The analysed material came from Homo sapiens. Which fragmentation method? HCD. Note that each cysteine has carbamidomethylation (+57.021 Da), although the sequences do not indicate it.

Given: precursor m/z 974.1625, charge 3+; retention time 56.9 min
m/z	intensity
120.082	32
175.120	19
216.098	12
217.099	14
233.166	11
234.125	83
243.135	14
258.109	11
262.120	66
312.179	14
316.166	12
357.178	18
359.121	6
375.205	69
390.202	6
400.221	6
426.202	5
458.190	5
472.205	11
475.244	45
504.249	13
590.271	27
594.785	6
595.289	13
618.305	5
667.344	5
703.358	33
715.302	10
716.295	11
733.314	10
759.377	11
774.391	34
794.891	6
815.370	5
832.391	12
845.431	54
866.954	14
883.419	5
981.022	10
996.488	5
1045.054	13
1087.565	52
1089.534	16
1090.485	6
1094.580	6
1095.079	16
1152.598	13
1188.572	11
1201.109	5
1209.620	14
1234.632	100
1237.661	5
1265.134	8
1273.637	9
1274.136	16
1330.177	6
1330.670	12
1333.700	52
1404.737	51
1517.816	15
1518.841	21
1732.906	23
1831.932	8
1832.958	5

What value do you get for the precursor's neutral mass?
The expression (m/z − 1.00728) × 3 evaluates to 2919.466 Da.

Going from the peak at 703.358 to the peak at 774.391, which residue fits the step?
The spacing comes out at 71.033. That corresponds to alanine (A), residue mass 71.037.

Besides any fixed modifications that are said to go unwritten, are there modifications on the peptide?
Negative.

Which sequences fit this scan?
NFLENDVEQVSQLAVFIEAALDYHR 0.99

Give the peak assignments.
120.082 F immonium, 175.120 y1, 216.098 SQ internal, 234.125 a2, 243.135 LE internal, 258.109 EQ internal, 262.120 b2, 312.179 y2, 357.178 LEN internal, 359.121 END internal, 375.205 b3, 390.202 FLE internal, 400.221 SQLA internal, 458.190 ENDV internal, 472.205 LEND internal, 475.244 y3, 504.249 b4, 590.271 y4, 667.344 y11++, 703.358 y5, 715.302 b6-H2O, 716.295 b6-NH3, 733.314 b6, 774.391 y6, 815.370 b7-NH3, 832.391 b7, 845.431 y7, 866.954 y15++, 1045.054 y18++, 1087.565 y9, 1094.580 y19++, 1188.572 b10, 1234.632 y10, 1265.134 y22-NH3++, 1273.637 y22++, 1274.136 y22++ isotope, 1330.177 y23++, 1330.670 y23++ isotope, 1333.700 y11, 1404.737 y12, 1517.816 y13, 1732.906 y15

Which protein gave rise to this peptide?
Endophilin-A3 (SH3GL3, Q99963), residues 203 to 227.